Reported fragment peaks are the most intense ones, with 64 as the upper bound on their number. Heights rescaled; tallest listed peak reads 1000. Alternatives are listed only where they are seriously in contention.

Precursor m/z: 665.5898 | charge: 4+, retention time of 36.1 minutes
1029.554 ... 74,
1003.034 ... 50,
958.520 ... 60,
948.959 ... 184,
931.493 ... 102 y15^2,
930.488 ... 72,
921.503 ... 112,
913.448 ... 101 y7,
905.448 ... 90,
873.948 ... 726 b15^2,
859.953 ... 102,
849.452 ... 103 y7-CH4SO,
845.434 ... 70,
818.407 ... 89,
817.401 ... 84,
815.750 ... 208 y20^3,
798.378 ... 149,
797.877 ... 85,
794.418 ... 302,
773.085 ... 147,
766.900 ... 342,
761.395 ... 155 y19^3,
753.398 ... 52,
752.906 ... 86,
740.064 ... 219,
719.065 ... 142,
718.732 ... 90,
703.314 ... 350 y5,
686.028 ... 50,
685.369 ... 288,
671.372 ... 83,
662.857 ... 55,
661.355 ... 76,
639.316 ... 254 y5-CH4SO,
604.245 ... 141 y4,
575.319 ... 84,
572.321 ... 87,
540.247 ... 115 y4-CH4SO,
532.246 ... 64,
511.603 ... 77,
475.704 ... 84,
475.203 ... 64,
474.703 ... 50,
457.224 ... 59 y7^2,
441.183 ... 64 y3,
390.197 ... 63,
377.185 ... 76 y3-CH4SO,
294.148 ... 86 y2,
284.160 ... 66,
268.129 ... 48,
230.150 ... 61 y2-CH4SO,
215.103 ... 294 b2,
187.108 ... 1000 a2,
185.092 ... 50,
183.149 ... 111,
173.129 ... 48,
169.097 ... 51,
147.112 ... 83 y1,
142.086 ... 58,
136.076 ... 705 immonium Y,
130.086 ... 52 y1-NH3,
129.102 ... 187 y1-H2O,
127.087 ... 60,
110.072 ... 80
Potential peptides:
1. DVYPEPPRRTPVQPNPIVYM[Oxidation]M[Oxidation]K (probable, 90%)
Modified residues: oxidation on M20 and oxidation on M21
Elemental formula: C119H187N31O34S2
Calculated mass: 2658.3298 Da
Mass error: +0.1 ppm
Intensity explained: 53%
Bonds covered: 9 of 21
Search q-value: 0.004
Protein match: NADH dehydrogenase [ubiquinone] 1 beta subcomplex subunit 10 (NDUFB10, O96000)
Protein positions: 8-29
Order not fixed by the main ion series: D1-V2, P4-P7, R8-N15, P16-I17

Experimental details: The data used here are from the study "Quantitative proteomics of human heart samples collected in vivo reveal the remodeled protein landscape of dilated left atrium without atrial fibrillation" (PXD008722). The sample was taken from Homo sapiens. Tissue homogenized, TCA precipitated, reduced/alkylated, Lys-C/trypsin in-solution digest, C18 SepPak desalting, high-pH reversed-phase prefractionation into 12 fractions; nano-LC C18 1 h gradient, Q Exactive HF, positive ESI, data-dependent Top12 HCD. Proteins were digested with trypsin. Fragmentation used: HCD.